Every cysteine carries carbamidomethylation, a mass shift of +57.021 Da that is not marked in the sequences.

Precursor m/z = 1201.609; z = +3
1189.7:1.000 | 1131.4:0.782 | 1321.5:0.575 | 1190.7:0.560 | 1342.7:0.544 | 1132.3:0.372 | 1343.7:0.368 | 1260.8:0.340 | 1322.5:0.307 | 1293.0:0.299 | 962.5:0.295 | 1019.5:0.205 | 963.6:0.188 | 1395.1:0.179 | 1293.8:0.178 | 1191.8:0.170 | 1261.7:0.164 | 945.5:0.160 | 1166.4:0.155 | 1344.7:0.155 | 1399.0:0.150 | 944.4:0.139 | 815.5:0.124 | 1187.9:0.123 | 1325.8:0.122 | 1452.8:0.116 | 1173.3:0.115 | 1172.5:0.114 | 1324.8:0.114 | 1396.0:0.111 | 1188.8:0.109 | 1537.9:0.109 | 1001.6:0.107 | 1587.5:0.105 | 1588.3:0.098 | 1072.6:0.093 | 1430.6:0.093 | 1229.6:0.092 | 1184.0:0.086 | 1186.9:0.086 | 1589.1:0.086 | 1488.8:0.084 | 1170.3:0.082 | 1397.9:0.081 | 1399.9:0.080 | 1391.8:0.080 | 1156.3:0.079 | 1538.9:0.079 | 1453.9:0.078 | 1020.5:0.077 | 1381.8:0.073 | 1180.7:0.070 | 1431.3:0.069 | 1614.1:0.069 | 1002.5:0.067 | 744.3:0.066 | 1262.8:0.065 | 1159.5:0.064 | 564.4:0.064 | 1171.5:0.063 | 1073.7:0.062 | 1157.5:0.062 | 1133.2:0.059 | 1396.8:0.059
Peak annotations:
y5	564.4
y11	1189.7
y12 +A	1260.8
y14 +DL	1488.8
y22++	1131.4
y23++ +L	1187.9
y25++ +PL	1293.0
y26++ +G	1321.5
y27++ +F	1395.1
y28++ +A	1430.6
b7	744.3
b8 +A	815.5
b9 +F	962.5
b10 +G	1019.5
b12 +PL	1229.6
b13 +L	1342.7
b9-H2O	944.4
b9-NH3	945.5
b13-H2O	1324.8
b13-NH3	1325.8
b9 iso1	963.6
b10 iso1	1020.5
y11 iso1	1190.7
y12 iso1	1261.7
b13 iso1	1343.7
Interpretation: ASQNTIEAFGPLLPE[Methyl]FLGGSADLAPSNLTLWSGSK
Posterior probability: 30%

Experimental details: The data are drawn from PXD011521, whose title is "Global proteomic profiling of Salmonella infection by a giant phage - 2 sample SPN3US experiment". The digesting enzyme was trypsin. For these measurements the instrument was LTQ Orbitrap Velos. Expect fragment mass errors of up to 0.5 m/z.